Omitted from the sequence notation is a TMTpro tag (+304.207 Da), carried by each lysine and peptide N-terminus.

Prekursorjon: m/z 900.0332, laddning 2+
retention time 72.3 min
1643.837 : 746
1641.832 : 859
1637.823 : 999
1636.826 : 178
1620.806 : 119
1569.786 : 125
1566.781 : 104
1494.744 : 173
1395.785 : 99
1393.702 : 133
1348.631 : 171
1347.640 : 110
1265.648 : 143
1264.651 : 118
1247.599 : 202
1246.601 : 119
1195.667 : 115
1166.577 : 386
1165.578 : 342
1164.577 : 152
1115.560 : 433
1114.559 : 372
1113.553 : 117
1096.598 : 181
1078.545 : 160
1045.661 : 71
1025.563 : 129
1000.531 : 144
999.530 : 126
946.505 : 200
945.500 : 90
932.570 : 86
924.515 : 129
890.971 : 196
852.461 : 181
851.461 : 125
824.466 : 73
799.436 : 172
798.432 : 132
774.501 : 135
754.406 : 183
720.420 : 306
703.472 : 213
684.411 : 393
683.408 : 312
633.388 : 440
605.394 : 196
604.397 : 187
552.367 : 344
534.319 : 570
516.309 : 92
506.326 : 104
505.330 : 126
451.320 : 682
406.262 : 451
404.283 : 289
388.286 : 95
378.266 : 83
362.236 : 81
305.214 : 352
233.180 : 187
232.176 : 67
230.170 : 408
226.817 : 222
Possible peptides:
* VTVVATGIGMDK (99%)
Molecular formula: C67[13C]14H141N15[15N]4O23S
Error: -0.1 ppm
Bond coverage: 9 of 11
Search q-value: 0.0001
Residues the ladder does not order: G9-D11
Fragment assignments: 451.32 y1 +K, 754.41 y4 +GMD, 924.52 y6 +GI, 1025.56 y7 +T, 1096.60 y8 +A, 1195.67 y9 +V, 1395.79 y11 +TV, 404.28 b1 +V, 505.33 b2 +T, 604.40 b3 +V, 703.47 b4 +V, 774.50 b5 +A, 932.57 b7 +TG, 1045.66 b8 +I, 305.21 intact tag
Likely interfering peptide: TQVSMFDMTK (2+, m/z 898.48): 534.32 b2, 552.37 y2, 633.39 b3, 683.41 y3, 720.42 b4, 798.43 y4, 851.46 b5, 945.50 y5, 1113.55 b7

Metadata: The sample was digested using trypsin. Instrument of acquisition: Orbitrap Fusion Lumos.